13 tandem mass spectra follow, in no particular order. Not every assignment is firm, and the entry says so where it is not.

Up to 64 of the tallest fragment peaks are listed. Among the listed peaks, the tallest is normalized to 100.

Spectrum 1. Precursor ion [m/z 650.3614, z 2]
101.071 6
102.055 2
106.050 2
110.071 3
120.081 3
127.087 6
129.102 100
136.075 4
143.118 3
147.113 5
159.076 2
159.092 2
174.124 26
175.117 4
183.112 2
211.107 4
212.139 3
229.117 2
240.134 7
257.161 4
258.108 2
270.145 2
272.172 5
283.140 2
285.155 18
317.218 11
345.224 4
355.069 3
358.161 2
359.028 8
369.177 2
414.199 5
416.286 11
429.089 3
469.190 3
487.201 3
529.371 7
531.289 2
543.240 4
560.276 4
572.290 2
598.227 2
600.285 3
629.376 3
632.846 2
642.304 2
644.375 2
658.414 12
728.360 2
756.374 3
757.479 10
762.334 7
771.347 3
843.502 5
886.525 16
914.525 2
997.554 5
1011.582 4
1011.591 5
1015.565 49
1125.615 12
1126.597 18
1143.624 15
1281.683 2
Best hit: (+57.02)-VQEEVEIVGIK (confidence 0.85)
Protein match: Elongation factor Tu (tufA, P09591)
Protein positions: 242-252
Identified fragments:
147.113  y1
317.218  y3
416.286  y4
529.371  y5
658.414  y6
757.479  y7
886.525  y8
1015.565  y9
1143.624  y10
285.155  b2
414.199  b3
543.240  b4
642.304  b5
771.347  b6
997.554  y9-H2O
1125.615  y10-H2O
1126.597  y10-NH3
129.102  a1
257.161  a2
211.107  int(EV-H2O)
229.117  int(EV)
258.108  int(QE)
358.161  int(EEV)
487.201  int(EEVE)
101.071  Q immonium
102.055  E immonium

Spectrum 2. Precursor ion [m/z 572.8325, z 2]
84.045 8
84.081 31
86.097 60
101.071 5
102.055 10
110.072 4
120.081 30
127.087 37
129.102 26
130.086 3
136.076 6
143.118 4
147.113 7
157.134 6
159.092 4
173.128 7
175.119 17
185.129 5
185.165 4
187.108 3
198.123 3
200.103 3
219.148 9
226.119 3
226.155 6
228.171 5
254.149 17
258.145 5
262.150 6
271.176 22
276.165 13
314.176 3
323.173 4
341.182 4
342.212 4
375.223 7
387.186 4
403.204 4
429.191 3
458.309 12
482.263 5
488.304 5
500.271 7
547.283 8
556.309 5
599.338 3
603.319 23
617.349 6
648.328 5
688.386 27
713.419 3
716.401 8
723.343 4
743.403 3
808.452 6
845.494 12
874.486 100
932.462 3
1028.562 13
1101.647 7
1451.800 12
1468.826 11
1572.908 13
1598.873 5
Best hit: VK(+43.01)SVAELVEK (confidence 0.90)
Protein match: Electron transfer flavoprotein subunit beta (etfB, Q9HZP6)
Protein positions: 232-241
Identified fragments:
147.113  y1
375.223  y3
488.304  y4
617.349  y5
688.386  y6
874.486  y8
271.176  b2
129.102  y1-H2O
130.086  y1-NH3
258.145  y2-H2O
599.338  y5-H2O
1028.562  y9-NH3
254.149  b2-NH3
341.182  b3-NH3
387.186  int(SVAE)
84.045  E-H2O immonium
84.081  K-NH3 immonium
86.097  L/I immonium
102.055  E immonium

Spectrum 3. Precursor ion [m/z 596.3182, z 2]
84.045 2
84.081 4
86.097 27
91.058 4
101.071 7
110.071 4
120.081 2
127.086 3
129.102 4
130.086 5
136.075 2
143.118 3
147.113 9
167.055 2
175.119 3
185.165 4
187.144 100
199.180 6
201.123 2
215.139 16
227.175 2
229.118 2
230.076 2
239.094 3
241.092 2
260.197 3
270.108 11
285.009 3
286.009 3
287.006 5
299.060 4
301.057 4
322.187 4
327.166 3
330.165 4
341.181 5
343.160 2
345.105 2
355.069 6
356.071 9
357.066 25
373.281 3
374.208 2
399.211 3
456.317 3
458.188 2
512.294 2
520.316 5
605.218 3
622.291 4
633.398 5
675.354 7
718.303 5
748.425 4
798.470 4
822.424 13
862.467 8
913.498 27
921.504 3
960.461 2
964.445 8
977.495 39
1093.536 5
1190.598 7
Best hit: unknown

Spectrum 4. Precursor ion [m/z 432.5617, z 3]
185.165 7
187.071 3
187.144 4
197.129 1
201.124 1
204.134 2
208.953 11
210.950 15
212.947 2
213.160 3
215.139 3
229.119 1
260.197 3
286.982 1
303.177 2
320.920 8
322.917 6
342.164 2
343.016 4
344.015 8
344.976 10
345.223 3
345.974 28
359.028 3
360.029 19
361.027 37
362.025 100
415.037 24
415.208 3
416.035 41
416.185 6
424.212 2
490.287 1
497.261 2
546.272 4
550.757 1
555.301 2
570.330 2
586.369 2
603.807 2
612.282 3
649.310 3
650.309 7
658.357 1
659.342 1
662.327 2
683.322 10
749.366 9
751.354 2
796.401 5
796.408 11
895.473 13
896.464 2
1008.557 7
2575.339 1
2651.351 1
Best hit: ADTLVIADH(+57.02)QR (confidence 0.40)
Identified fragments:
303.177  y2
497.261  y3
612.282  y4
683.322  y5
342.164  y5++
796.408  y6
895.473  y7
1008.557  y8
555.301  y9++
187.071  b2

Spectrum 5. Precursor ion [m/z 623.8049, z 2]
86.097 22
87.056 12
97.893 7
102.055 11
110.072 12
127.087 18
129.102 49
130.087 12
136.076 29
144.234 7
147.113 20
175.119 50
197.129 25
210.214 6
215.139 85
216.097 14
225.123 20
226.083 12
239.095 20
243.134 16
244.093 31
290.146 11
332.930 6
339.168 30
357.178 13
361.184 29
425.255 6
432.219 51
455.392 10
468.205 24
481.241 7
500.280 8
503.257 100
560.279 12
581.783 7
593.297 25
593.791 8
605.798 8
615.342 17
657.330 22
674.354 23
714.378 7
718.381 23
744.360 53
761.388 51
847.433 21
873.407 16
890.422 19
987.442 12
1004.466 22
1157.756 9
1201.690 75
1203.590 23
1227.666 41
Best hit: ELNESK(+43.01)AAADR (confidence 0.90)
Protein match: Skp-like protein (PA3647, Q9HXY5)
Protein positions: 105-115
Identified fragments:
175.119  y1
290.146  y2
361.184  y3
432.219  y4
503.257  y5
674.354  y6
761.388  y7
890.422  y8
1004.466  y9
243.134  b2
357.178  b3
744.360  b6
657.330  y6-NH3
873.407  y8-NH3
987.442  y9-NH3
225.123  b2-H2O
339.168  b3-H2O
468.205  b4-H2O
102.055  a1
215.139  a2
216.097  int(NE-CO)
226.083  int(NE-H2O)
244.093  int(NE)
86.097  L/I immonium
87.056  N immonium

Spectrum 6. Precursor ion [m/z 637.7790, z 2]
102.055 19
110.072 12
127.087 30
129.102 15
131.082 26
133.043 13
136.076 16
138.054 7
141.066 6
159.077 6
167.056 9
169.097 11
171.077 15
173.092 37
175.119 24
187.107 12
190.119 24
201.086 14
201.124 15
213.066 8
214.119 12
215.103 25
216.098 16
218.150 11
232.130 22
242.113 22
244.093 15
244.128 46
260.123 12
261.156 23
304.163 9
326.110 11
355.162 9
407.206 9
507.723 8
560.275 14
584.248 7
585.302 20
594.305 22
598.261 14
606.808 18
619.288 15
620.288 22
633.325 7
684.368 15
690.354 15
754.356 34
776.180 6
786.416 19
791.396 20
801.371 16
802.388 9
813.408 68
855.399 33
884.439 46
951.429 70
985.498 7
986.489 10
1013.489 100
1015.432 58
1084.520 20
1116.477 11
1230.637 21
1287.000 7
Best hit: (+57.02)-TTC(+57.02)TGVEM(+15.99)FR (confidence 0.85)
Protein match: Elongation factor Tu (tufA, P09591)
Protein positions: 257-266
Identified fragments:
175.119  y1
598.261  y4
754.356  y6
855.399  y7
1015.432  y8
1116.477  y9
159.077  b1
260.123  b2
690.354  y6-CH4SO
951.429  y8-CH4SO
242.113  b2-H2O
131.082  a1
232.130  a2
102.055  E immonium
133.043  C(cam) immonium

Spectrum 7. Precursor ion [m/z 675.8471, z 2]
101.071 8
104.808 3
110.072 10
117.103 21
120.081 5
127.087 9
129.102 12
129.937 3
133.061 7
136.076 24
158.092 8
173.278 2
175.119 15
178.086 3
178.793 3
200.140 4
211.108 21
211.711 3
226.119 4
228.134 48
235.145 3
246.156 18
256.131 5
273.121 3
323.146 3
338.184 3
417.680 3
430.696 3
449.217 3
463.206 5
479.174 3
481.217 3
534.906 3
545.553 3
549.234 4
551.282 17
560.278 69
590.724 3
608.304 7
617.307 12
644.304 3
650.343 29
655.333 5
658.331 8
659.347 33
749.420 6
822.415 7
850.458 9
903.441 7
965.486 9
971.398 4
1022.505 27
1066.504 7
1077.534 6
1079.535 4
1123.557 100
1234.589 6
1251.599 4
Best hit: VQTGS(+27.99)TVVSTSTR (confidence 0.90)
Protein match: Aconitate hydratase B (acnB, Q9I2V5)
Protein positions: 782-794
Identified fragments:
175.119  y1
551.282  y5
650.343  y6
749.420  y7
850.458  y8
965.486  y9
1022.505  y10
1123.557  y11
1251.599  y12
228.134  b2
158.092  y1-NH3
1234.589  y12-NH3
617.307  y12-H2O++
211.108  b2-NH3
200.140  a2
101.071  Q immonium

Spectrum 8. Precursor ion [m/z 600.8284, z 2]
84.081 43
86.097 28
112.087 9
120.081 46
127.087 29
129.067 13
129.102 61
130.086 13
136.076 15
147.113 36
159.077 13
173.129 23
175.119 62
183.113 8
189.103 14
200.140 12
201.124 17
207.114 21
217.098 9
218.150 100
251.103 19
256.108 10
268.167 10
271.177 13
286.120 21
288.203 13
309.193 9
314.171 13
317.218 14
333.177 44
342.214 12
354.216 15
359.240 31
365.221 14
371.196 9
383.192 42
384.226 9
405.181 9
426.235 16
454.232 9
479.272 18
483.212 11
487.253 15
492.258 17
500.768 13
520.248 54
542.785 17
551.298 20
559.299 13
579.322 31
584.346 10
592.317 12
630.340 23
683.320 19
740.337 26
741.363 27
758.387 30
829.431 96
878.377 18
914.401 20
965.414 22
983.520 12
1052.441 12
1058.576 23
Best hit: VTK(+43.01)AQAGHFAK (confidence 0.85)
Protein match: Large ribosomal subunit protein uL3 (rplC, Q9HWD5)
Protein positions: 61-71
Identified fragments:
147.113  y1
218.150  y2
365.221  y3
559.299  y5
630.340  y6
758.387  y7
829.431  y8
500.768  y9++
551.298  y10++
201.124  b2
983.520  b9
492.258  b9++
129.102  y1-H2O
130.086  y1-NH3
200.140  y2-H2O
741.363  y7-NH3
542.785  y10-NH3++
183.113  b2-H2O
354.216  b3-H2O
426.235  b4-NH3
173.129  a2
592.317  parent-NH3++
84.081  K-NH3 immonium
120.081  F immonium

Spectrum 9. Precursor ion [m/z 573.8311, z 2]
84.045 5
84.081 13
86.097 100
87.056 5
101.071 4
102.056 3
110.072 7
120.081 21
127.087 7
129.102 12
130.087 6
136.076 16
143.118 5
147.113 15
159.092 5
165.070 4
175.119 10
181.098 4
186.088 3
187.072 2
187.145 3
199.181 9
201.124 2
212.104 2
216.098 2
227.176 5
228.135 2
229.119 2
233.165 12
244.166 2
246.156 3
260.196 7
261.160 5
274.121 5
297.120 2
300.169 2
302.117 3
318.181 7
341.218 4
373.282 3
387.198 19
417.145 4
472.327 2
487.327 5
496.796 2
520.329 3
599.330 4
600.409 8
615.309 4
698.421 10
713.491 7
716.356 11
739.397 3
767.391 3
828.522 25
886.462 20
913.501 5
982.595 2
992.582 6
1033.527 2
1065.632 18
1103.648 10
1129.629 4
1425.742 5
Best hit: M(+15.99)K(+43.01)DLLNLLK (confidence 0.85); else (+43.01)-M(+15.99)KDLLNLLK (confidence 0.05)
Protein match: DNA-directed RNA polymerase subunit beta' (rpoC, Q9HWC9)
Protein positions: 1-9
Identified fragments, taking the likeliest candidate:
147.113  y1
260.196  y2
373.282  y3
487.327  y4
244.166  y4++
600.409  y5
713.491  y6
828.522  y7
129.102  y1-H2O
130.087  y1-NH3
982.595  y8-NH3
302.117  b2-NH3
417.145  b3-NH3
341.218  int(LLN)
84.081  K-NH3 immonium
86.097  L/I immonium
87.056  N immonium

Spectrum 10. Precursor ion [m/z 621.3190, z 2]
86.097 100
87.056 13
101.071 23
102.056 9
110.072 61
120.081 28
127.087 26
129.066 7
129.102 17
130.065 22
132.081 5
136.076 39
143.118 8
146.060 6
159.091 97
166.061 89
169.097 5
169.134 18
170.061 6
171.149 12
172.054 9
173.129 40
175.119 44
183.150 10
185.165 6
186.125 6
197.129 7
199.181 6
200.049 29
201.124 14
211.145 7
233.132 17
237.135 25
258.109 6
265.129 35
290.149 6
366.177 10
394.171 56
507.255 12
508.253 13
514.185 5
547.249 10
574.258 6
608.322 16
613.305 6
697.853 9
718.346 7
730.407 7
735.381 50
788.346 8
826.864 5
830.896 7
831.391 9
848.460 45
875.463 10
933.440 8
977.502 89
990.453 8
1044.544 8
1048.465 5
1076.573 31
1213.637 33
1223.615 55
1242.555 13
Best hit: (+27.99)-HVEIQVFADR (confidence 0.90)
Identified fragments:
175.119  y1
290.149  y2
508.253  y4
735.381  y6
848.460  y7
977.502  y8
1076.573  y9
166.061  b1
265.129  b2
394.171  b3
507.255  b4
718.346  y6-NH3
237.135  a2
366.177  a3
86.097  L/I immonium
101.071  Q immonium
102.056  E immonium
110.072  H immonium
120.081  F immonium

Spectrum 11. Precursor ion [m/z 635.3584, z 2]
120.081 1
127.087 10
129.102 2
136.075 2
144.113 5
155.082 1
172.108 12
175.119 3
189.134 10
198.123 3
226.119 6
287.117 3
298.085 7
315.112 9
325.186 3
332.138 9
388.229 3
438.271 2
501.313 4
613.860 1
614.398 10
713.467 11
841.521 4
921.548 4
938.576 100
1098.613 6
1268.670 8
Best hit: (+43.01)-KC(+57.02)PQVLINVR (confidence 0.55); else K(+43.01)C(+57.02)PQVLINVR (confidence 0.35)
Protein match: Phosphoglucosamine mutase (glmM, Q9HV50)
Protein positions: 367-376
Identified fragments, taking the likeliest candidate:
175.119  y1
388.229  y3
501.313  y4
614.398  y5
713.467  y6
841.521  y7
938.576  y8
1098.613  y9
172.108  b1
332.138  b2
921.548  y8-NH3
315.112  b2-NH3
144.113  a1
198.123  int(PQ-CO)
226.119  int(PQ)
325.186  int(PQV)
438.271  int(PQVL)

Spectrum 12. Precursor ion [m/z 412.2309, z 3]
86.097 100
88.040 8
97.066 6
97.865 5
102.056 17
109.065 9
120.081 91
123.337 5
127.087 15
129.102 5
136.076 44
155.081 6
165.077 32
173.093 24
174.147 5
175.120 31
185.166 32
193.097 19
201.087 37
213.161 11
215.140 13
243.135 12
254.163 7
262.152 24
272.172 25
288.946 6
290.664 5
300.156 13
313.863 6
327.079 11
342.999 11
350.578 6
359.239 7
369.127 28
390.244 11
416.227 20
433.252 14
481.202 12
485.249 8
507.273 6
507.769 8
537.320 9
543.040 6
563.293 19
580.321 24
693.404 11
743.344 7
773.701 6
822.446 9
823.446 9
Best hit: AEVIELFK(+43.01)SR (confidence 0.90)
Protein match: Threonine--tRNA ligase (thrS, Q9I099)
Protein positions: 142-151
Identified fragments:
175.120  y1
262.152  y2
433.252  y3
580.321  y4
290.664  y4++
693.404  y5
822.446  y6
201.087  b2
300.156  b3
416.227  y3-NH3
563.293  y4-NH3
173.093  a2
185.166  int(VI-CO)
213.161  int(VI)
215.140  int(IE-CO)
243.135  int(IE)
86.097  L/I immonium
102.056  E immonium
120.081  F immonium
823.446  y6 isotope

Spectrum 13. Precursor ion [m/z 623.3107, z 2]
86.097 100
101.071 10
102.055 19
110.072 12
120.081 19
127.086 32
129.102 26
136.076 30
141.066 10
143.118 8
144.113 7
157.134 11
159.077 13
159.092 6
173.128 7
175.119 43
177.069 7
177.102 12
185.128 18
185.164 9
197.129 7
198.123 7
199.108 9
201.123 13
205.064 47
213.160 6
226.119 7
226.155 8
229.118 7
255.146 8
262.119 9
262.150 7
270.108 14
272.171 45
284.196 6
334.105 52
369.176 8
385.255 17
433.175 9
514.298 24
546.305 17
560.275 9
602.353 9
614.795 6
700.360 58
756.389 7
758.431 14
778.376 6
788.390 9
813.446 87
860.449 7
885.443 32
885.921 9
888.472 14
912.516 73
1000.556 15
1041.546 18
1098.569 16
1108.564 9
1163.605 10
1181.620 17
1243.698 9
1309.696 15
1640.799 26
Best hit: M(+15.99)GEVLE(+57.02)EIPR (confidence 0.75)
Identified fragments:
175.119  y1
272.171  y2
385.255  y3
514.298  y4
700.360  y5
813.446  y6
912.516  y7
1041.546  y8
1098.569  y9
205.064  b2
334.105  b3
433.175  b4
255.146  y2-NH3
141.066  b2-CH4SO
270.108  b3-CH4SO
369.176  b4-CH4SO
177.069  a2
614.795  parent-NH3++
185.164  int(VL-CO)
201.123  int(EV-CO)
213.160  int(VL)
229.118  int(EV)
86.097  L/I immonium
102.055  E immonium

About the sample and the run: Species sampled: Pseudomonas aeruginosa BWHPSA046. Lysate (1 mg/mL) incubated with CyC32yne 200 µM or DMSO overnight; click reaction with desthiobiotin-PEG3-azide; acetone precipitation; streptavidin enrichment; in-gel trypsin digestion; nanoLC-MS/MS on Q Exactive Plus (HCD). Proteins were digested with trypsin. The instrument was Q Exactive Plus. Multiply charged fragments may be listed at their singly charged m/z, since the data were charge-deconvoluted.